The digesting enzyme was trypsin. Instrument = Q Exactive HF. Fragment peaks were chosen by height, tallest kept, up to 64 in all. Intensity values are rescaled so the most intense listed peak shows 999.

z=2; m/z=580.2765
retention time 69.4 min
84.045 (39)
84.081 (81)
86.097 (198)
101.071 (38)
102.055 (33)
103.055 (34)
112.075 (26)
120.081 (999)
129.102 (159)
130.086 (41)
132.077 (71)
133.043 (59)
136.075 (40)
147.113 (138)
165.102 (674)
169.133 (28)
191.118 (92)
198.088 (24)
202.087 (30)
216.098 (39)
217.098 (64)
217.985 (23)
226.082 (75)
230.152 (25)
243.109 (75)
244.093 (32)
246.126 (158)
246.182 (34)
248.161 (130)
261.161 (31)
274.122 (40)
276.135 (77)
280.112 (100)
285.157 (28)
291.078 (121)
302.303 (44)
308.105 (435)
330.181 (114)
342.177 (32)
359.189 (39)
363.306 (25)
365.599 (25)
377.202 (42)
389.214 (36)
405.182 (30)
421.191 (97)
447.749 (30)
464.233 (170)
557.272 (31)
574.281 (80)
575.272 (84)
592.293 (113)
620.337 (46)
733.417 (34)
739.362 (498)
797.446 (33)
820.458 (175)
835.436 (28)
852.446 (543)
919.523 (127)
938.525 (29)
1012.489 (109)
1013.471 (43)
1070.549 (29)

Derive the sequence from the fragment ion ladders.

The neutral mass of the precursor (m/z 580.2765, 2+) is 1158.538 Da.

The y ladder begins at 19.018 (water plus a proton) and is read from the C-terminus:
y1 147.113: +128.095 = K
y2 248.161: +101.048 = T
y3 377.202: +129.041 = E
y4 464.233: +87.031 = S
y5 592.293: +128.060 = Q
y6 739.362: +147.069 = F
y7 852.446: +113.084 = L/I
From the last y ion up to MH+: 307.10 = maybe C(+57.02) + F; order not shown

Take a proton (1.007) as the start and read the b series from the N-terminus:
b2 308.105: +307.098 = maybe C(+57.02) + F; order not shown
b3 421.191: +113.086 = L/I

Putting the steps together: {307.098}LFQSETK. This is not a full sequence. Read L as L or I.

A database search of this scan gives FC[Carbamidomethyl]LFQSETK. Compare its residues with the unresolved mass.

307.098 = FC[Carbamidomethyl] (calculated 307.099)
Total: 1158.538 Da calculated, 1158.538 Da from the precursor.

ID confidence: 99%
What each peak is: immonium E-H2O 84.045, immonium K-NH3 84.081, immonium L/I 86.097, immonium Q 101.071, immonium E 102.055, immonium F 120.081, y1-H2O 129.102, y1-NH3 130.086, immonium C(cam) 133.043, y1 147.113, internal-QS-H2O 198.088, internal-QS 216.098, y2-H2O 230.152, internal-C[Carbamidomethyl]L-CO 246.126, y2 248.161, internal-LF 261.161, internal-C[Carbamidomethyl]L 274.122, internal-FQ 276.135, a2 280.112, b2 308.105, y3-H2O 359.189, y3 377.202, b3 421.191, y4 464.233, y5-H2O 574.281, y5-NH3 575.272, y5 592.293, y6 739.362, y7 852.446